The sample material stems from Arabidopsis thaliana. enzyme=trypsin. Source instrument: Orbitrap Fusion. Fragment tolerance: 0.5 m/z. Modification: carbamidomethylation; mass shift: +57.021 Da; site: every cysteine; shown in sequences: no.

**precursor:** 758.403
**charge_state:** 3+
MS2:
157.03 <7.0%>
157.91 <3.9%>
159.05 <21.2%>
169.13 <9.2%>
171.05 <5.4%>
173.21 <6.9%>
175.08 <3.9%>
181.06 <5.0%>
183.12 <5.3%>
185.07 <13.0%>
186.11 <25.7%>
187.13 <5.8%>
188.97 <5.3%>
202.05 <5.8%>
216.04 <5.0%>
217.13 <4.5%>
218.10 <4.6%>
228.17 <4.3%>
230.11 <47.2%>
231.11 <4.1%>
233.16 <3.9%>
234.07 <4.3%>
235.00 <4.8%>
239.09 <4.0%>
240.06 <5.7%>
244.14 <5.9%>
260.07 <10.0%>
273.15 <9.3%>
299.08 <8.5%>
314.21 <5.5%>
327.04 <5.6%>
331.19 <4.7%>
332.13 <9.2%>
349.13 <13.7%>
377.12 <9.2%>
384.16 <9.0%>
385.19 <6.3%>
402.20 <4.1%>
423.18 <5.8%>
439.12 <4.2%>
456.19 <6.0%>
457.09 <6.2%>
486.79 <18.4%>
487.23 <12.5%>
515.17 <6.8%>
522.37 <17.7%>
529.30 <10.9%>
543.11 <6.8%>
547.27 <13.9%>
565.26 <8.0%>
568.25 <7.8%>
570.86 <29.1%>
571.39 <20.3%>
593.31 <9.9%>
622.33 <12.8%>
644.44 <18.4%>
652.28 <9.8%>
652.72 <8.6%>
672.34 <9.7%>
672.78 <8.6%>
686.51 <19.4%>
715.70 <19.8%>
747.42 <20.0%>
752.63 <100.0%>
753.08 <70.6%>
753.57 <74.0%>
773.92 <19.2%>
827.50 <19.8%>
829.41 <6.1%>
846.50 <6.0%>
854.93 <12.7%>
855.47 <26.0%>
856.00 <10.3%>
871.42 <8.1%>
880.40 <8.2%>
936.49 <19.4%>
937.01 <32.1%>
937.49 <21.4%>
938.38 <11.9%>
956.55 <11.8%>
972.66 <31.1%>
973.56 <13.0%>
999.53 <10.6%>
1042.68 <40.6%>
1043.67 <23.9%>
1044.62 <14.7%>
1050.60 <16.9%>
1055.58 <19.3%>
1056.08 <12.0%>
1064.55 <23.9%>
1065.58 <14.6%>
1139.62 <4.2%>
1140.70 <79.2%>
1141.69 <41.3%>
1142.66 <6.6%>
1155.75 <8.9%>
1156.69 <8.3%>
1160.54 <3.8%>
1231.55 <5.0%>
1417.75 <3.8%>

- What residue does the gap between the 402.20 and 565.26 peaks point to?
  That is a gap of 163.06, so it matches tyrosine (Y) (residue mass 163.06).

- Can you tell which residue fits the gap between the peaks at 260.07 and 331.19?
  Subtraction gives 71.12, which matches the residue mass of alanine (A) (71.04).

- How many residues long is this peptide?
  20 residues long.

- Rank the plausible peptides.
  ESGKYYKDFLSQGVRPSALK, probability 99%

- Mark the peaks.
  {"y2": 260.07, "y3": 331.19, "y5": 515.17, "y8": 827.50, "y10": 1042.68, "y11": 1155.75, "y12(2+)": 652.28, "y13": 1417.75, "y14(2+)": 773.92, "y15(2+)": 855.47, "y16(2+)": 936.49, "y18(3+)": 686.51, "b4": 402.20, "b5": 565.26, "b10": 1231.55, "b15(2+)": 880.40, "b18(3+)": 672.34, "y3-NH3": 314.21, "y9-H2O": 937.49, "b4-H2O": 384.16, "b5-H2O": 547.27, "a2": 188.97, "y9-H2O+i": 938.38, "y10+i": 1043.67}

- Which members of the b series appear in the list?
  b4, b5, b10, b15 and b18.

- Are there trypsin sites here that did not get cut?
  The number of missed sites is 2: after K4 and K7.

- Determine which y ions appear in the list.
  y2, y3, y5, y8, y10, y11, y12, y13, y14, y15, y16 and y18.